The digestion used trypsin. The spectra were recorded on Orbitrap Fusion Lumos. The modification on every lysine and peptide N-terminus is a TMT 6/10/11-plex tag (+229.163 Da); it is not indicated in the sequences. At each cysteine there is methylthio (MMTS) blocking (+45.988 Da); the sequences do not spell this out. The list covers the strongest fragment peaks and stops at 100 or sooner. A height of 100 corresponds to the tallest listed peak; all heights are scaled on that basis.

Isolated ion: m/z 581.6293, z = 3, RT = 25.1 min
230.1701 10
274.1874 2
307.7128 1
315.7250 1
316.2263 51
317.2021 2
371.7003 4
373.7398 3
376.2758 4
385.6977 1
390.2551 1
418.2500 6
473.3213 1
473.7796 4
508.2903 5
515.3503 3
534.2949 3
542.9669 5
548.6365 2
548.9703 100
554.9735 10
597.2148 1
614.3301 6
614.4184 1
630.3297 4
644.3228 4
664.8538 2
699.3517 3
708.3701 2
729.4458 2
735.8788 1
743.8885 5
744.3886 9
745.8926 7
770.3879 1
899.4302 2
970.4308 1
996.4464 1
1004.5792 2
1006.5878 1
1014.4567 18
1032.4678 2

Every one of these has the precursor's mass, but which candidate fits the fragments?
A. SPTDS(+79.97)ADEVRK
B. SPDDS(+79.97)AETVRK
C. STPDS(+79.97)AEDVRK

STPDS(+79.97)AEDVRK, choice C.

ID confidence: firm, 99%
Assignments: 230.17: intact tag, 307.71: y3-NH3++, 316.23: y3++, 317.20: b1, 373.74: y4++, 376.28: y1, 390.26: a2, 418.25: b2, 473.78: y6++, 508.29: y7-H3PO4++, 515.35: y2-NH3, 548.97: precursor-H3PO4+++, 614.33: y9-H3PO4++, 614.42: y3-NH3, 630.33: b4, 664.85: y10-H3PO4++, 699.35: b5-H3PO4, 729.45: y4-NH3, 770.39: b6-H3PO4, 899.43: b7-H3PO4, 1014.46: b8-H3PO4